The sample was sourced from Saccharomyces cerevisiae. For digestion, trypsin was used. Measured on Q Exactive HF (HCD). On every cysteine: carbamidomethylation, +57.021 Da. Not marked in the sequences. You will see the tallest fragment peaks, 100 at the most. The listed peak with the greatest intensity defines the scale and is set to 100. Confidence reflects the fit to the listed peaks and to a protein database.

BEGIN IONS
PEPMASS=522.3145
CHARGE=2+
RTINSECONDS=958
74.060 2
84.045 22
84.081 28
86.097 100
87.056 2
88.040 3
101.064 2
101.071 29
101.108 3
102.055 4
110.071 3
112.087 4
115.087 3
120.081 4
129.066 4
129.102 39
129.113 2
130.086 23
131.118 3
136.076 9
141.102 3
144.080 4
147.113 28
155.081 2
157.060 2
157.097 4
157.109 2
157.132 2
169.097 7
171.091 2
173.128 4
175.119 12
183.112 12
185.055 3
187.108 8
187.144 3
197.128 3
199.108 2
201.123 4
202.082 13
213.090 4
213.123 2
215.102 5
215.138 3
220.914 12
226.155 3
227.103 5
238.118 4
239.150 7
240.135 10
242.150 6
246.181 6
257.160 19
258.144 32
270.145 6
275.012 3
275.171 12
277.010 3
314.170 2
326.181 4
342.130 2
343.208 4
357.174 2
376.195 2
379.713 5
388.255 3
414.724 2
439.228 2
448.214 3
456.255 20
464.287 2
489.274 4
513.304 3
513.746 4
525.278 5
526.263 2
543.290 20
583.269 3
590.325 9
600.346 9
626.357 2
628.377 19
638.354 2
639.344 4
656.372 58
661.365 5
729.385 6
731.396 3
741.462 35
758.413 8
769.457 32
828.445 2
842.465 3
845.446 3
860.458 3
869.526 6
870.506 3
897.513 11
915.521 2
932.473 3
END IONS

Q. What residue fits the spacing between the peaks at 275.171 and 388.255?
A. The gap is 113.084, which matches leucine or isoleucine (L/I), residue mass 113.084.

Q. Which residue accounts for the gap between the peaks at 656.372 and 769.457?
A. Delta = 113.085; match: leucine or isoleucine (L/I) (residue mass 113.084).

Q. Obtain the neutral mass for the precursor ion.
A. It comes to 1042.614 Da, via (m/z − 1.00728) × 2.

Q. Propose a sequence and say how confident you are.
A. RAIDSLIQK
Match confidence: near certain

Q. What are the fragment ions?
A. 147.113 = y1 | 275.171 = y2 | 388.255 = y3 | 456.255 = b4 | 543.290 = b5 | 656.372 = b6 | 769.457 = b7 | 897.513 = b8 | 129.102 = y1-H2O | 130.086 = y1-NH3 | 257.160 = y2-H2O | 258.144 = y2-NH3 | 439.228 = b4-NH3 | 525.278 = b5-H2O | 526.263 = b5-NH3 | 639.344 = b6-NH3 | 129.113 = a1 | 628.377 = a6 | 741.462 = a7 | 869.526 = a8 | 513.304 = p-H2O^2 | 173.128 = internal SL-CO | 183.112 = internal SL-H2O | 201.123 = internal SL | 242.150 = internal IQ | 84.045 = Q-NH3 immonium | 84.081 = K-NH3 immonium | 86.097 = L/I immonium | 88.040 = D immonium | 101.071 = Q immonium | 101.108 = K immonium | 112.087 = R-NH3 immonium

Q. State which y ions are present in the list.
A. y1, y2 and y3.